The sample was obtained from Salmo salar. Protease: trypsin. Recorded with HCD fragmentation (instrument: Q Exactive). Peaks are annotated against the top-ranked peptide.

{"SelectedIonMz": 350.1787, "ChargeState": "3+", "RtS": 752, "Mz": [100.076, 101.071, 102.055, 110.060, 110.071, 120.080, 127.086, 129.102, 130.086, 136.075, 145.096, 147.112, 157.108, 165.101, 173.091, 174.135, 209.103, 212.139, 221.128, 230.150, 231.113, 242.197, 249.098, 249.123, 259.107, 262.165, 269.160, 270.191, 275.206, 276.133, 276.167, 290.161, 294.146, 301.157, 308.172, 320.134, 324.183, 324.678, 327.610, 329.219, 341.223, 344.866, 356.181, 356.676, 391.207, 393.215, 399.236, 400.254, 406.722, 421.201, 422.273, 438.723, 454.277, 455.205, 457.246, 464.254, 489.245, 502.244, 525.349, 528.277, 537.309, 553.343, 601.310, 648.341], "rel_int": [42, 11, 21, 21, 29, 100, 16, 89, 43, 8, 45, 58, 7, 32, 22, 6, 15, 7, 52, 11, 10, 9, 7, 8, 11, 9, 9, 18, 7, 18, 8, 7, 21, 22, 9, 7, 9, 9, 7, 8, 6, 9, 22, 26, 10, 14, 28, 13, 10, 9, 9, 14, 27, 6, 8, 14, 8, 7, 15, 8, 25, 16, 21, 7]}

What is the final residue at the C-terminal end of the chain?
The residue is lysine (K).

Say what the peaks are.
| m/z | ion |
|---|---|
| 147.112 | y1 |
| 294.146 | y2 |
| 393.215 | y3 |
| 464.254 | y4 |
| 601.310 | y5 |
| 301.157 | y5^2+ |
| 438.723 | y7^2+ |
| 489.245 | y8^2+ |
| 173.091 | b2 |
| 129.102 | y1-H2O |
| 130.086 | y1-NH3 |
| 230.150 | y2-CH4SO |
| 329.219 | y3-CH4SO |
| 400.254 | y4-CH4SO |
| 537.309 | y5-CH4SO |
| 269.160 | y5-CH4SO^2+ |
| 356.676 | y6-NH3^2+ |
| 406.722 | y7-CH4SO^2+ |
| 457.246 | y8-CH4SO^2+ |
| 145.096 | a2 |
| 308.172 | int HAV |
| 455.205 | int HAVM(ox) |
| 101.071 | Imm-Q |
| 110.071 | Imm-H |
| 120.080 | Imm-F |

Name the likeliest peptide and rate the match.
{"ATFQHAVM(ox)K": "99%"}